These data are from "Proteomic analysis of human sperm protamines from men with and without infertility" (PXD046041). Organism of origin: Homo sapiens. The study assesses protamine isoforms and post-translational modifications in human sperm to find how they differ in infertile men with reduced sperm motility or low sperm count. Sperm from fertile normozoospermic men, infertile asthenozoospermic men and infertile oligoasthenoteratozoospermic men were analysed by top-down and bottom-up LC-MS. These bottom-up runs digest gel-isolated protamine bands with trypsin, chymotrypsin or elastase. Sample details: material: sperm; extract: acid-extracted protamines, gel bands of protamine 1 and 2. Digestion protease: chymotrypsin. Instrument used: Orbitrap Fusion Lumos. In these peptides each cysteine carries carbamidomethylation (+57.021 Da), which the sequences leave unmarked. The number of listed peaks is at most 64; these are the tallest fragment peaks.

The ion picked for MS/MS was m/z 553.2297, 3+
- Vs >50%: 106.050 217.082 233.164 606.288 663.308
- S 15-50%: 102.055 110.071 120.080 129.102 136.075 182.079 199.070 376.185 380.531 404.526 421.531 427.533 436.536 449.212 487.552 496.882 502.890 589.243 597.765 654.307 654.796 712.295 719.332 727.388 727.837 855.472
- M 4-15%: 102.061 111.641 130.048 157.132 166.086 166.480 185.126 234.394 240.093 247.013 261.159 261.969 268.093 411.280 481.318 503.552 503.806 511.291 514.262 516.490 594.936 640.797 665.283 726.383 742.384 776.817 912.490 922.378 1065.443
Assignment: LFDKHTLGDS(+79.97)DNES
ID confidence: very strong, 98%
Elemental formula: C66H101N18O30P; Calculated monoisotopic mass: 1656.6669 Da; Precursor error: +0.2 ppm; Bond coverage: 9 of 13; Species: Homo sapiens
Assignments:
m/z 102.055: imm(E)
m/z 106.050: y1
m/z 110.071: imm(H)
m/z 120.080: imm(F)
m/z 217.082: y2-18
m/z 233.164: a2
m/z 261.159: b2
m/z 376.185: b3
m/z 514.262: b9^2+
m/z 589.243: b10-17^2+
m/z 597.765: b10^2+
m/z 606.288: b11-98^2+
m/z 663.308: b12-98^2+
m/z 712.295: b12^2+
m/z 742.384: b6
m/z 776.817: b13^2+
m/z 855.472: b7
m/z 912.490: b8